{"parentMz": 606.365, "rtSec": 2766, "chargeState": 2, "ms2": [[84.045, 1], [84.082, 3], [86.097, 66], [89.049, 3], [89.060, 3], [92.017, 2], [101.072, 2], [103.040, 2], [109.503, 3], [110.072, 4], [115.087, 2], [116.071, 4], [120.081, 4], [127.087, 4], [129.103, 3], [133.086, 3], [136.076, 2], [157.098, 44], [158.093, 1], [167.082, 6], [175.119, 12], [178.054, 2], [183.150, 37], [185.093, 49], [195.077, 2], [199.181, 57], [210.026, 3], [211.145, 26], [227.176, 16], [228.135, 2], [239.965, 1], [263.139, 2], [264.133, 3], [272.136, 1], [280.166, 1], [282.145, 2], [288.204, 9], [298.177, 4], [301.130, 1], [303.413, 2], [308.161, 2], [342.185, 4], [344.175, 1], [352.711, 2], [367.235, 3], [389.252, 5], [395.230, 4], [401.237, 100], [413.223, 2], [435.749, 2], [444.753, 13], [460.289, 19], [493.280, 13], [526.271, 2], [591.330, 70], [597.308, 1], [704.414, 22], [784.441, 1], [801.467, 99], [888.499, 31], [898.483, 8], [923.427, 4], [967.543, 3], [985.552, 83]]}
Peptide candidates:
* LLPSPIMATLR [almost certain]
Modified residues: none
Calculated mass: 1210.7108 Da
Matched intensity: 91%
Bond coverage: 9 of 10
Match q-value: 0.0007
Precursor neutral mass: 1210.715 Da
Stretches of unproven order: none
What each peak is: y1 = 175.12, y2 = 288.20, y3 = 389.25, y4 = 460.29, y5 = 591.33, y6 = 704.41, y6^2 = 352.71, y7 = 801.47, y7^2 = 401.24, y8 = 888.50, y8^2 = 444.75, y9 = 985.55, y9^2 = 493.28, b2 = 227.18, y1-17 = 158.09, y7-17 = 784.44, y8-18^2 = 435.75, y9-18 = 967.54, a2 = 199.18, PS-28 internal = 157.10, PS-18 internal = 167.08, LP-28 internal = 183.15, PS internal = 185.09, LP internal = 211.15, PSP-18 internal = 264.13, LPS-18 internal = 280.17, PSP internal = 282.15, LPS internal = 298.18, PIM internal = 342.19, LPSP internal = 395.23, PIMA internal = 413.22, PSPIM internal = 526.27, PSPIMA internal = 597.31, imm L/I = 86.10

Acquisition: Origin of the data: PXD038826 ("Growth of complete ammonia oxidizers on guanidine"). Sample species: Candidatus Nitrospira inopinata. The protease here was trypsin. Instrument and fragmentation method: Q Exactive HF, HCD.